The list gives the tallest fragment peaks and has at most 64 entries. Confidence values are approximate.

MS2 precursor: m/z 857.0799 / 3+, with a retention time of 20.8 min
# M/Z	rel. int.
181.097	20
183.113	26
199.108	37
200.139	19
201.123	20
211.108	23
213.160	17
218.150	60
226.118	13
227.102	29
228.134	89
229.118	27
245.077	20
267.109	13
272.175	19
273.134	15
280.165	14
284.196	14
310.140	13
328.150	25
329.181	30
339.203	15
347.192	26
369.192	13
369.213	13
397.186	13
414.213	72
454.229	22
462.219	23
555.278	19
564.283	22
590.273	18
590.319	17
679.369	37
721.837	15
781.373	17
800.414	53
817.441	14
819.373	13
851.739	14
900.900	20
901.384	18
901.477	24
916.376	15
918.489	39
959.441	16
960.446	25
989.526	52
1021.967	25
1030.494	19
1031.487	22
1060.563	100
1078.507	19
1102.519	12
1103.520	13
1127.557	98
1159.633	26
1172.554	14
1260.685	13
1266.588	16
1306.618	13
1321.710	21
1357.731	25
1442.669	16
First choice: LNWLNKYDEEHPETPIQDEAK (secure, 99%)
PTMs: none; Mass error: +1.8 ppm; Cleavages seen: 11 of 20; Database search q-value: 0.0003; Precursor neutral mass: 2568.218 Da
Ions assigned: 1127.557 y10+, 228.134 b2+, 414.213 b3+, 218.150 y2+, 800.414 y7+, 199.108 internal TP, 329.181 y3-H2O+, 227.102 internal PE, 347.192 y3+, 1021.967 y17++, 328.150 internal PET, 211.108 b2-NH3+, 462.219 y4+, 564.283 y10++, 454.229 internal PIQD, 900.900 y15++, 181.097 internal TP-H2O, 201.123 y2-NH3+, 245.077 internal DE, 555.278 y10-H2O++, 200.139 a2+, 1078.507 y18++, 590.273 y5+, 781.373 y19+++, 1442.669 b11+, 721.837 b11++, 339.203 internal PIQ, 397.186 b3-NH3+, 267.109 internal EH, 310.140 internal PET-H2O, 819.373 y14++

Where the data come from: The proteins underwent trypsin digestion. Precursors were fragmented using HCD; instrument: Q Exactive.